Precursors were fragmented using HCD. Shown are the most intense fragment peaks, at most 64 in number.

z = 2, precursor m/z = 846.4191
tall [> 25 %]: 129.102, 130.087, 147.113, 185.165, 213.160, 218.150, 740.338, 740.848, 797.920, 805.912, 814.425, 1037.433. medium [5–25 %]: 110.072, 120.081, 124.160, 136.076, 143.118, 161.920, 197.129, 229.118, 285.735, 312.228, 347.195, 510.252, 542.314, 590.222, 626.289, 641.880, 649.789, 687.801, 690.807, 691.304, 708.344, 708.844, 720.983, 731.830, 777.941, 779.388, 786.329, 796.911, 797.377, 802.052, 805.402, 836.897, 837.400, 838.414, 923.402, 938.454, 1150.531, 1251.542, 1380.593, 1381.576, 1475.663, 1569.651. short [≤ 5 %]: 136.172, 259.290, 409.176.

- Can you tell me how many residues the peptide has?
  14 residues long.

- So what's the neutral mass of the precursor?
  Computed: 1690.824 Da. Method: (m/z − 1.00728) × 2.

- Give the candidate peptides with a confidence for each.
  VLVETLNHEM[Oxidation]YEAK
Assignment confidence: 0.99

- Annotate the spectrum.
  y1	147.113
y2	218.150
y3	347.195
y4	510.252
y6	786.329
y7	923.402
y8	1037.433
y9	1150.531
y10++	626.289
y11	1380.593
y11++	690.807
y12++	740.338
b2	213.160
b3	312.228
b5	542.314
y1-H2O	129.102
y1-NH3	130.087
y12-CH4SO++	708.344
y12-NH3++	731.830
a2	185.165
precursor-CH4SO++	814.425
precursor-H2O++	837.400
int VE	229.118
H immonium	110.072
Y immonium	136.076
y11++ M+1	691.304
y12-CH4SO++ M+1	708.844